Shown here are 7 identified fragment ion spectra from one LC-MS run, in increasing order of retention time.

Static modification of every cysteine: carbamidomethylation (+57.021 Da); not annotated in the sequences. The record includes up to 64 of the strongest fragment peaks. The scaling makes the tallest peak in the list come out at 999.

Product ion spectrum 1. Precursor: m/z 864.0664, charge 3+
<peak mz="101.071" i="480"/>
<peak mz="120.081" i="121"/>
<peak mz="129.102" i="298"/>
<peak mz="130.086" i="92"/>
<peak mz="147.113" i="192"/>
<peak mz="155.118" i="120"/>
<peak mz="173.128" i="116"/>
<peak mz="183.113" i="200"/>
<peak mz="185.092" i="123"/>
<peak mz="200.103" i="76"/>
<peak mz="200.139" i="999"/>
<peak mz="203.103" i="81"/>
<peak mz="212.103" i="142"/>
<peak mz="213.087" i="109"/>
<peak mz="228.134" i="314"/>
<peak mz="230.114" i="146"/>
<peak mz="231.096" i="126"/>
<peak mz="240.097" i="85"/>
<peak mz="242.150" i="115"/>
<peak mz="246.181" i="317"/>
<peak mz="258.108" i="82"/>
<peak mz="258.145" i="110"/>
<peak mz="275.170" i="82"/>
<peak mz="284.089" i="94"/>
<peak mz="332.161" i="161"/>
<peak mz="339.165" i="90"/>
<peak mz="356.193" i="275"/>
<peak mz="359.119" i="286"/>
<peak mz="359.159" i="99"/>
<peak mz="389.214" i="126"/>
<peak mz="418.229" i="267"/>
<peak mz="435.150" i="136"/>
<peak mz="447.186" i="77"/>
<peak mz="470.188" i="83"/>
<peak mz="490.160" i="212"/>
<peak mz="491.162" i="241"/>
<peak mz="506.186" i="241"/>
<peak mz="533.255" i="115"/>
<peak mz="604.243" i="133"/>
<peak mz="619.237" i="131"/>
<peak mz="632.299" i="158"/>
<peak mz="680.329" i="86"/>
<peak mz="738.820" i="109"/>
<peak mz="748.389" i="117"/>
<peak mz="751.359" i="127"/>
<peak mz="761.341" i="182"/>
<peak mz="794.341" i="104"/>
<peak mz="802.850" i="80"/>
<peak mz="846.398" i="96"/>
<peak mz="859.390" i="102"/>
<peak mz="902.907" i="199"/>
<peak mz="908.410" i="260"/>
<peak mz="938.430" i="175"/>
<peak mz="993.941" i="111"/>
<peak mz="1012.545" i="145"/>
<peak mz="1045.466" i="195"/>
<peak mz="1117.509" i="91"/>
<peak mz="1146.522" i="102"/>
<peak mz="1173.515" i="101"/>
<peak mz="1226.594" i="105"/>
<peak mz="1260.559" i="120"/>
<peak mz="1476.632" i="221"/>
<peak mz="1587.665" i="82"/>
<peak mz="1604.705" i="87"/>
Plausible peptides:
  NLQTEQASLQSENTHFENENQK via the M+1 peak, 0.90
Elemental formula: C106H165N33O43; Monoisotopic mass: 2588.1739 Da; Matched intensity: 63%; Measured neutral mass: 2589.177 Da (M+1 peak); Order taken from the database: N1-L2, T4-Q6, S11-E12, N18-E19
Matched peaks: 200.139: a(2)+; 101.071: immonium Q; 228.134: b(2)+; 129.102: y(1)-H2O+; 356.193: b(3)+; 908.410: y(7)+; 1476.632: y(12)+; 902.907: y(15)++; 1045.466: y(8)+; 147.113: y(1)+; 761.341: y(6)+; 938.430: y(16)++; 632.299: y(5)+; 230.114: QT internal; 212.103: QT-H2O internal; 389.214: y(3)+; 231.096: TE internal; 120.081: immonium F; 1260.559: y(10)+; 242.150: LQ internal; 993.941: y(17)-NH3++; 258.145: y(2)-NH3+; 738.820: y(12)++; 213.087: TE-H2O internal; 794.341: y(13)-NH3++; 859.390: y(14)++; 1146.522: y(9)+; 359.159: QTE internal; 130.086: y(1)-NH3+; 1117.509: y(19)++; 339.165: b(3)-NH3+; 1604.705: y(13)+; 240.097: EQ-H2O internal; 258.108: EQ internal; 275.170: y(2)+; 1587.665: y(13)-NH3+; 203.103: TE-CO internal; 802.850: y(13)++; 200.103: QA internal

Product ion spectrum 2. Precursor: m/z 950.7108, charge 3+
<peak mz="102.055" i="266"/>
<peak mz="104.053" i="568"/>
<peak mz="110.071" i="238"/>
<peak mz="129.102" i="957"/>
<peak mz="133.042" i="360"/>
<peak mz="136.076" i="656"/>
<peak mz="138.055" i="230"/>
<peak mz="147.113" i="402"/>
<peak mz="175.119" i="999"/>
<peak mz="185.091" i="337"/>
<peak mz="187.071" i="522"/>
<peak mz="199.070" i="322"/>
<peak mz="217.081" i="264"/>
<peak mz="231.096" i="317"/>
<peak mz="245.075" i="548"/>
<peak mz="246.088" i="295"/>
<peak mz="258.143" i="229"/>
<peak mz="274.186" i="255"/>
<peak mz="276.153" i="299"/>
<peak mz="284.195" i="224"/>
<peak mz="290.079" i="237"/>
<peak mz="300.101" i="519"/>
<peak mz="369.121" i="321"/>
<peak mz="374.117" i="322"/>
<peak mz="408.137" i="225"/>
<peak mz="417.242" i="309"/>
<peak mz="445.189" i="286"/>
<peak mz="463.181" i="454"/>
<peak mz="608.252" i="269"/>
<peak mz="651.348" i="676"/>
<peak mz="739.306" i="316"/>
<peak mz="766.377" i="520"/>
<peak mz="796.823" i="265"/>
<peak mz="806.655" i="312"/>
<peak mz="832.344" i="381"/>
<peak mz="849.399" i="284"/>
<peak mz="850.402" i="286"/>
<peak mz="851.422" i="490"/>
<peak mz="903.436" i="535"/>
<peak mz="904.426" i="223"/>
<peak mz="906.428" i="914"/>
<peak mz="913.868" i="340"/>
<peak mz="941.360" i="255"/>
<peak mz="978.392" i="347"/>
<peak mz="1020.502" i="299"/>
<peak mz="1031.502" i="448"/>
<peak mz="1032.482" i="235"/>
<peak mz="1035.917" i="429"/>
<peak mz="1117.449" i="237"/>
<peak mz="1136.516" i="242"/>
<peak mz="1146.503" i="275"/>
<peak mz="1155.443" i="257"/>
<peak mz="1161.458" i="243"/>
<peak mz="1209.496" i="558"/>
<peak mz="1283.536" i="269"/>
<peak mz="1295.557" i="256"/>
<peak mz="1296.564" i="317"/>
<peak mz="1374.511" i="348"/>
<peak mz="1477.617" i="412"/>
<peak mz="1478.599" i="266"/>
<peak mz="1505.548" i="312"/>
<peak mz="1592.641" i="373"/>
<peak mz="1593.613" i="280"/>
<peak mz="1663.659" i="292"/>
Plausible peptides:
  EGMNPSYDEYADSDEDQHDAYLER via the M+1 peak, 0.90
Elemental formula: C118H165N31O50S; Monoisotopic mass: 2848.1042 Da; Matched intensity: 52%; Measured neutral mass: 2849.111 Da (M+1 peak); Order taken from the database: E1-G2, M3-N4, P5-S6, S13-E15, A20-Y21, L22-E23
Matched peaks: 175.119: y(1)+; 651.348: y(5)+; 136.076: immonium Y; 104.053: immonium M; 1209.496: y(20)++; 245.075: DE internal; 903.436: y(7)+; 187.071: b(2)+; 766.377: y(6)+; 300.101: b(3)-H2O+; 463.181: PSYD internal; 1031.502: y(8)+; 1035.917: y(17)++; 1477.617: y(12)+; 832.344: y(14)++; 1592.641: y(13)+; 978.392: y(16)++; 913.868: y(15)++; 185.091: PS internal; 739.306: y(12)++; 417.242: y(3)+; 1663.659: y(14)+; 1146.503: y(9)+; 102.055: a(1)+; 796.823: y(13)++; 217.081: DE-CO internal; 110.071: immonium H; 1117.449: y(18)++; 408.137: YDE internal

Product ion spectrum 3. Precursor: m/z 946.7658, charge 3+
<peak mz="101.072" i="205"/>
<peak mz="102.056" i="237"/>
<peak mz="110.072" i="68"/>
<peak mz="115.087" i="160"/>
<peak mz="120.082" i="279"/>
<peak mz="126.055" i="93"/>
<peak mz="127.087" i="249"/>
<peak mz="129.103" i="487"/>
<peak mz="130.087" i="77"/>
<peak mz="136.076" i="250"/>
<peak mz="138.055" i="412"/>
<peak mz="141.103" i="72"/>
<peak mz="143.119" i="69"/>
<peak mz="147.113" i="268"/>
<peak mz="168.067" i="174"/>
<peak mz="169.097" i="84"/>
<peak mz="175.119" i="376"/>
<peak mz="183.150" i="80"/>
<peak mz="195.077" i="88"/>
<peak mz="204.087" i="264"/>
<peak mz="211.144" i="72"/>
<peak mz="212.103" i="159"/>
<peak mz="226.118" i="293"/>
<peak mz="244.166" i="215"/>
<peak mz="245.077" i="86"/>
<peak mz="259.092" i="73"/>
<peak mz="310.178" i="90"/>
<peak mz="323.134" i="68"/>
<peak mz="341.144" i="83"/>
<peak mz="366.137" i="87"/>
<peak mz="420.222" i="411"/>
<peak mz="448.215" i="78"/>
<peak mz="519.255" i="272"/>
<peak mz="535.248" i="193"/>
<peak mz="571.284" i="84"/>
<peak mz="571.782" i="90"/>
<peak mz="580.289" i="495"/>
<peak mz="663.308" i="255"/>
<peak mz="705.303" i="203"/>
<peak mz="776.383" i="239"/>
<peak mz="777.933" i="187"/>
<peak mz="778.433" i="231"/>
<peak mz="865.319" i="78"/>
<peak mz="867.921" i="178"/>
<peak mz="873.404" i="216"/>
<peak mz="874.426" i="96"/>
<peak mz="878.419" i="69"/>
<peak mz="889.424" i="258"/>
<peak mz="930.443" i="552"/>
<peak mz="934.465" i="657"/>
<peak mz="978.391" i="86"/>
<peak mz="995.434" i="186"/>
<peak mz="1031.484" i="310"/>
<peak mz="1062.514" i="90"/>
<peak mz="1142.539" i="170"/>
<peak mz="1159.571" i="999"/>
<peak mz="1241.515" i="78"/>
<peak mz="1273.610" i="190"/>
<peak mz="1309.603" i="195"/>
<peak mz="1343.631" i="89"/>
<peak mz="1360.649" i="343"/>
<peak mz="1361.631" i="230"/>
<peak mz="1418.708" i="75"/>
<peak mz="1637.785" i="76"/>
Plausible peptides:
  (carb)-NPESNYCLKNDVSNPQGTLQDGTSR via the M+1 peak, 0.90
Elemental formula: C114H181N37O46S; Monoisotopic mass: 2836.2682 Da; Matched intensity: 41%; Measured neutral mass: 2837.276 Da (M+1 peak); Order taken from the database: N1-V12, G17-T18, G22-S24
Matched peaks: 1159.571: y(11)+; 934.465: y(9)+; 580.289: y(11)++; 420.222: y(4)+; 175.119: y(1)+; 1360.649: y(13)+; 663.308: y(6)+; 136.076: immonium Y; 776.383: y(7)+; 102.056: immonium E; 101.072: immonium Q; 535.248: y(5)+; 1273.610: y(12)+; 1142.539: y(11)-NH3+; 1062.514: y(10)+; 571.782: y(11)-NH3++; 1343.631: y(13)-NH3+; 366.137: b(3)-H2O+; 571.284: y(11)-H2O++

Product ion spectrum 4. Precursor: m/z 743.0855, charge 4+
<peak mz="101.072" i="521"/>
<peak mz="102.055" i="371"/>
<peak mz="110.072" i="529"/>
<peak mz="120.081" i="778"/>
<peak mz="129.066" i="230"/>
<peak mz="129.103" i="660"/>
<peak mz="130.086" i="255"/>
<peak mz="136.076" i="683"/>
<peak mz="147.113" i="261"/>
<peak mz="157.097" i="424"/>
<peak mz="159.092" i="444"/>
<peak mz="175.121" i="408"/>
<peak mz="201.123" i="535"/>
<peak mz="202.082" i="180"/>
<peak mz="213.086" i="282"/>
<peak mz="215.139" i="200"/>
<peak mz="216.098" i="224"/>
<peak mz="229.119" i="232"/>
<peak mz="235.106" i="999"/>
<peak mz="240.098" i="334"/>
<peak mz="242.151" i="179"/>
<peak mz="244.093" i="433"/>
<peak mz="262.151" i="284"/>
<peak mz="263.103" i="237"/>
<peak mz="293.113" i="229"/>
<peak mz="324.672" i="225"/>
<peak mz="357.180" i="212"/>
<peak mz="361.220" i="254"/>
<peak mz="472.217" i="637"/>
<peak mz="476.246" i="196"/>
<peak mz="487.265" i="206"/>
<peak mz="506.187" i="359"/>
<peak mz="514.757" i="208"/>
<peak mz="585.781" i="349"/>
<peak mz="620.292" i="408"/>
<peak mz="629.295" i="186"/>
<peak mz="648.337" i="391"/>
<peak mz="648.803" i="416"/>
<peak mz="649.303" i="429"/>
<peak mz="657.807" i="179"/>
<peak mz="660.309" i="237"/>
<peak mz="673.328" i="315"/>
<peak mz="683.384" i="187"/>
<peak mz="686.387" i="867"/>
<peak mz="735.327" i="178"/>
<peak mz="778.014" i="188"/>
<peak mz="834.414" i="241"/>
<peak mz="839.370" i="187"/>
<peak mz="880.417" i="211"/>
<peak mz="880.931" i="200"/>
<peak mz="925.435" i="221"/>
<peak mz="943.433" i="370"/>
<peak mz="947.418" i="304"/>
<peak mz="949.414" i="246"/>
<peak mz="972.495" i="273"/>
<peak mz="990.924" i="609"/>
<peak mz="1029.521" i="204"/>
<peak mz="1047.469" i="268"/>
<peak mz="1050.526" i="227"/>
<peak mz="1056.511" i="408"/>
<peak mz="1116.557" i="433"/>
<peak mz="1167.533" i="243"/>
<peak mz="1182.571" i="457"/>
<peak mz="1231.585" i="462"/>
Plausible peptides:
  DFQDIQQLSSEENDHPFHQGEGPGTR via the M+1 peak, 0.90
Elemental formula: C125H182N38O47; Monoisotopic mass: 2967.3020 Da; Matched intensity: 34%; Measured neutral mass: 2968.313 Da (M+1 peak); Order taken from the database: D1-F2, Q3-D4, I5-Q7, S10-E11, E12-D14, P16-Q19, G20-E21, G22-T25
Matched peaks: 235.106: a(2)+; 120.081: immonium F; 990.924: y(18)++; 110.072: immonium H; 101.072: immonium Q; 1182.571: y(11)+; 244.093: GEG internal; 175.121: y(1)+; 102.055: immonium E; 506.187: b(4)+; 673.328: y(7)+; 947.418: y(17)++; 1047.469: y(19)++; 660.309: y(12)++; 263.103: b(2)+; 357.180: QDI internal; 487.265: y(5)+; 839.370: y(15)++

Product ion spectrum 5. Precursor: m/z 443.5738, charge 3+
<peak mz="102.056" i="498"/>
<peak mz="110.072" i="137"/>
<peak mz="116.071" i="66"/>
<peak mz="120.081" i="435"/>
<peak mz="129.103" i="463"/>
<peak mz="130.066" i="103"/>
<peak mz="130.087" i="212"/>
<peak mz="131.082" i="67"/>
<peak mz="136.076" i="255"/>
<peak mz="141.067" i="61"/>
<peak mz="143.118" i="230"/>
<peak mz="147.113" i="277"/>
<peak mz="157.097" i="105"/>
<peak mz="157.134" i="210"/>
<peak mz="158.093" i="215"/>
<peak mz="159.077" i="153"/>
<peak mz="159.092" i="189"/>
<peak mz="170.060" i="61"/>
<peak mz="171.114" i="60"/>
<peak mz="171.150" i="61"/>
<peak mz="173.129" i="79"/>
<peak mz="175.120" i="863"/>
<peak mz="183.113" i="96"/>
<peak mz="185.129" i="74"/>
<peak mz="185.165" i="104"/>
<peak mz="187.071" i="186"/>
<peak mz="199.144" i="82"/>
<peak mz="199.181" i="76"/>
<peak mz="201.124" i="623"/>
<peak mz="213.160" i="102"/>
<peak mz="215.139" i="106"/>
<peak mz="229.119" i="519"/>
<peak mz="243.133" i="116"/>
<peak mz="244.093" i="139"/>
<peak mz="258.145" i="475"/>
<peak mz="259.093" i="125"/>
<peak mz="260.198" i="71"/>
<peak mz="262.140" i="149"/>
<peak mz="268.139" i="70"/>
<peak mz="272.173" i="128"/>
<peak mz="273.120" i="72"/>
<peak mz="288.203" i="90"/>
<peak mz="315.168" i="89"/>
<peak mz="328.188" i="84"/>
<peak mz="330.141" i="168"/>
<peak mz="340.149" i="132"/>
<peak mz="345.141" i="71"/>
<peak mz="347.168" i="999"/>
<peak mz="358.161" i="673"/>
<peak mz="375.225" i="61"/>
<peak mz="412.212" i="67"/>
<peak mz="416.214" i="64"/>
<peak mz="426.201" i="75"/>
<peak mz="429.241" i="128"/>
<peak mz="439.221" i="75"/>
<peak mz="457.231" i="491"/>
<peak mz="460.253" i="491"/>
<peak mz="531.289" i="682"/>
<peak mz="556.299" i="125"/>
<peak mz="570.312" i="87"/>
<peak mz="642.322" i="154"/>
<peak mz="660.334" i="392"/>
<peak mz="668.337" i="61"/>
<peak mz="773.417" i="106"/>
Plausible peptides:
  VEEVVLEAIGDR, 0.99
Elemental formula: C57H97N15O21; Monoisotopic mass: 1327.6983 Da; Matched intensity: 64%; Measured neutral mass: 1327.700 Da; Order taken from the database: V1-E2, G10-D11
Matched peaks: 347.168: y(3)+; 175.120: y(1)+; 531.289: y(5)+; 358.161: b(3)+; 201.124: a(2)+; 229.119: b(2)+; 102.056: immonium E; 457.231: b(4)+; 460.253: y(4)+; 660.334: y(6)+; 143.118: IG-CO internal; 158.093: y(1)-NH3+; 157.134: AI-CO internal; 330.141: y(3)-NH3+; 642.322: y(6)-H2O+; 340.149: b(3)-H2O+; 259.093: EE internal; 556.299: b(5)+; 243.133: LE internal; 773.417: y(7)+; 215.139: LE-CO internal; 185.165: VL-CO internal; 213.160: VL internal; 328.188: EVV internal; 199.144: VV internal; 439.221: b(4)-H2O+; 185.129: AI internal; 273.120: y(2)-NH3+; 171.150: VV-CO internal; 171.114: IG internal

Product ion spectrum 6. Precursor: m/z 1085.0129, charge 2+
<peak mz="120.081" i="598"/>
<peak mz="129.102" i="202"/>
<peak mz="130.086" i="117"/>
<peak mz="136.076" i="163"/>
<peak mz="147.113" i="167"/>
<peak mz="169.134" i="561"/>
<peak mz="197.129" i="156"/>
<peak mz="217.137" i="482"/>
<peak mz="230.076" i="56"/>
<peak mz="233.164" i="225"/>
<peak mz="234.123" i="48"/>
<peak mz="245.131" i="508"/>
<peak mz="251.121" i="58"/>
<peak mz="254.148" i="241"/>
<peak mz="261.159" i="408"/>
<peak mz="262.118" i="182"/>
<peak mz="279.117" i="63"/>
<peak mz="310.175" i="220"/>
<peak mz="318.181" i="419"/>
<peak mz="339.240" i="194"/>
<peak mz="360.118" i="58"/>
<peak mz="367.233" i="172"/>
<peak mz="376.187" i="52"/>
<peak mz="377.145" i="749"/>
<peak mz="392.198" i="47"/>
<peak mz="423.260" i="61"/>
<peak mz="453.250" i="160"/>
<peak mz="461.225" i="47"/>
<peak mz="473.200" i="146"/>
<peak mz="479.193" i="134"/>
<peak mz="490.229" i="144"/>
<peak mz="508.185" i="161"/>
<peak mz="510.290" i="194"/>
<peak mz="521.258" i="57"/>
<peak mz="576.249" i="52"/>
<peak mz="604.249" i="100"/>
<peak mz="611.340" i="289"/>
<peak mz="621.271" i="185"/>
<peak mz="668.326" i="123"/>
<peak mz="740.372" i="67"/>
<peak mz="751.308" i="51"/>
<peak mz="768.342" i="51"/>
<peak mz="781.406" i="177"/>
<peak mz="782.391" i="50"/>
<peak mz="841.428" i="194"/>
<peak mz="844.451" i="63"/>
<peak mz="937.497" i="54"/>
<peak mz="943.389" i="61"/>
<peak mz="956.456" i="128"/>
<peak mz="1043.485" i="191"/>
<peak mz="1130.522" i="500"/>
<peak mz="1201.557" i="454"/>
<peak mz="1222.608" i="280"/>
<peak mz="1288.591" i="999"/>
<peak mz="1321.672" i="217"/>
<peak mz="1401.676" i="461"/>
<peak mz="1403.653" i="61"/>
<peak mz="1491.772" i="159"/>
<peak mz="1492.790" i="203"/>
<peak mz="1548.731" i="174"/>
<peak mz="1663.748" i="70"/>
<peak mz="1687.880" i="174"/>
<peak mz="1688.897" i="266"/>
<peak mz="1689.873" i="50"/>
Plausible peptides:
  LMFNDFLSASSDTQ(deam)TSLYK, 0.90
Elemental formula: C96H145N21O34S; Monoisotopic mass: 2167.9984 Da; Matched intensity: 67%; Measured neutral mass: 2168.011 Da; Order taken from the database: L1-M2
Matched peaks: 1288.591: y(12)+; 377.145: FND internal; 120.081: immonium F; 245.131: b(2)+; 1130.522: y(10)+; 217.137: a(2)+; 1401.676: y(13)+; 1201.557: y(11)+; 261.159: FL internal; 611.340: y(5)+; 233.164: FL-CO internal; 310.175: y(2)+; 129.102: y(1)-H2O+; 510.290: y(4)+; 841.428: y(7)+; 1043.485: y(9)+; 621.271: b(5)+; 262.118: FN internal; 1548.731: y(14)+; 147.113: y(1)+; 136.076: immonium Y; 508.185: MFND internal; 490.229: NDFL internal; 956.456: y(8)+; 130.086: y(1)-NH3+; 604.249: b(5)-NH3+; 1663.748: y(15)+; 740.372: y(6)+; 279.117: MF internal; 423.260: y(3)+; 251.121: MF-CO internal; 230.076: ND internal; 376.187: DFL internal; 751.308: b(6)-NH3+; 768.342: b(6)+; 234.123: FN-CO internal; 392.198: b(3)+

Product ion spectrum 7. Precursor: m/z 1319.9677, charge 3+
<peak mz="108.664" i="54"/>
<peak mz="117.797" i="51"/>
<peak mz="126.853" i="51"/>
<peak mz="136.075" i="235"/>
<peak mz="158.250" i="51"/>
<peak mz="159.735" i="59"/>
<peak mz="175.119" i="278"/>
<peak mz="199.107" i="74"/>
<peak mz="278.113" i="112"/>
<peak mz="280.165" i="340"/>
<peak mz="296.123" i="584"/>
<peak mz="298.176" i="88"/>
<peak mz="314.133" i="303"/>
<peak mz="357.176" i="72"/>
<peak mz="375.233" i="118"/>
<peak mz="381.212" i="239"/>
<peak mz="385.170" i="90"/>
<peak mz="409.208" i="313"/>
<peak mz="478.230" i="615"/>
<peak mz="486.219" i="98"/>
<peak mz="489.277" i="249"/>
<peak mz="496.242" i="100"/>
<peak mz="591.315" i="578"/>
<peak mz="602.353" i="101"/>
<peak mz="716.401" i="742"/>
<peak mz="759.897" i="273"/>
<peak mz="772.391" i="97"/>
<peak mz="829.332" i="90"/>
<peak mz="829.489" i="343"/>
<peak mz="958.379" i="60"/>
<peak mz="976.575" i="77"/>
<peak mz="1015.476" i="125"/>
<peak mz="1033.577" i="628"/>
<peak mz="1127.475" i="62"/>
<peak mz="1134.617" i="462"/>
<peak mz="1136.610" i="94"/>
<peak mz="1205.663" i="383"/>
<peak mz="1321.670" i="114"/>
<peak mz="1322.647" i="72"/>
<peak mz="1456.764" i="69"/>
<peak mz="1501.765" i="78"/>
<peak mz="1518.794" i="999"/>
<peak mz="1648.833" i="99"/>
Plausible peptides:
  (ac)-ESPLSLYNEELVSMNVQGDYEPTDATGFININSLR, 0.90
Elemental formula: C172H265N43O62S; Monoisotopic mass: 3956.8626 Da; Matched intensity: 74%; Measured neutral mass: 3956.881 Da; Order taken from the database: E1-E21, P22-D24, G27-F28, S33-L34
Matched peaks: 1518.794: y(14)+; 716.401: y(6)+; 1033.577: y(9)+; 478.230: SLYN internal; 296.123: PTD-H2O internal; 1134.617: y(10)+; 1205.663: y(11)+; 829.489: y(7)+; 280.165: SPL-H2O internal; 314.133: PTD internal; 175.119: y(1)+; 759.897: y(14)++; 489.277: y(4)+; 136.075: immonium Y; 375.233: y(3)+; 278.113: YN internal; 602.353: y(5)+; 486.219: NEEL internal; 385.170: PTDA internal; 298.176: SPL internal; 1501.765: y(14)-NH3+; 199.107: PT internal

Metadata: The sample under study is from Homo sapiens. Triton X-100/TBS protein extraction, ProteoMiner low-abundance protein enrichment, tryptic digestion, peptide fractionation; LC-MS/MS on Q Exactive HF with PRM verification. Proteins were proteolysed with trypsin. Dissociation method: HCD.